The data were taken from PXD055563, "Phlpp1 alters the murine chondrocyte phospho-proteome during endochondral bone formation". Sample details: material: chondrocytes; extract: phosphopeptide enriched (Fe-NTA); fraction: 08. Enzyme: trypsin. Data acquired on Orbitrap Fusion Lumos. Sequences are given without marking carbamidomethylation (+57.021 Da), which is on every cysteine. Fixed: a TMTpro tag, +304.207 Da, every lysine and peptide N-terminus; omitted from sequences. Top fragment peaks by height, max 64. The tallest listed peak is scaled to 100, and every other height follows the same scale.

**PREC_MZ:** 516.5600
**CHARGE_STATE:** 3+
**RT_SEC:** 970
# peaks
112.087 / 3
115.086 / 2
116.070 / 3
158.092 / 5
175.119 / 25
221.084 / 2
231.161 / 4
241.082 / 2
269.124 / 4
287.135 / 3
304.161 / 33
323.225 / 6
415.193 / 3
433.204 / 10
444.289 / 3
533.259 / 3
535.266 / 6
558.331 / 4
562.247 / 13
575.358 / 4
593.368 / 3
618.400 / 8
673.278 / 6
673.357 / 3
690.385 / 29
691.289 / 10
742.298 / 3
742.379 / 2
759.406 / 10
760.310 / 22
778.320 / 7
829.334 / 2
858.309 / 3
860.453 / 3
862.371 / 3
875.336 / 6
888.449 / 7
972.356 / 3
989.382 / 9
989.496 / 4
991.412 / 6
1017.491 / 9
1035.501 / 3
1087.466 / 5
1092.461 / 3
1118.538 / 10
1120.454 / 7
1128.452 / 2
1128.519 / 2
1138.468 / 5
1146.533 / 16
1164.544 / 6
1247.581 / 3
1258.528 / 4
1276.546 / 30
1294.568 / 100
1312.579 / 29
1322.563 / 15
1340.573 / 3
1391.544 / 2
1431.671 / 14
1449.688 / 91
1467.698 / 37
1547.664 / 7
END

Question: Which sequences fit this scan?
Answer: RNDS(+79.97)EEEER (high, 99%)

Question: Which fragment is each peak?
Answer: 175.119 y1, 304.161 y2, 433.204 y3, 562.247 y4, 691.289 y5, 231.161 b1(2+), 575.358 b2, 690.385 b3, 158.092 y1-NH3, 287.135 y2-NH3, 415.193 y3-H2O, 673.278 y5-H2O, 760.310 y6-H3PO4, 875.336 y7-H3PO4, 989.382 y8-H3PO4, 558.331 b2-NH3, 673.357 b3-NH3, 759.406 b4-H3PO4, 888.449 b5-H3PO4, 1017.491 b6-H3PO4, 1146.533 b7-H3PO4, 1547.664 precursor, 112.087 imm. R-NH3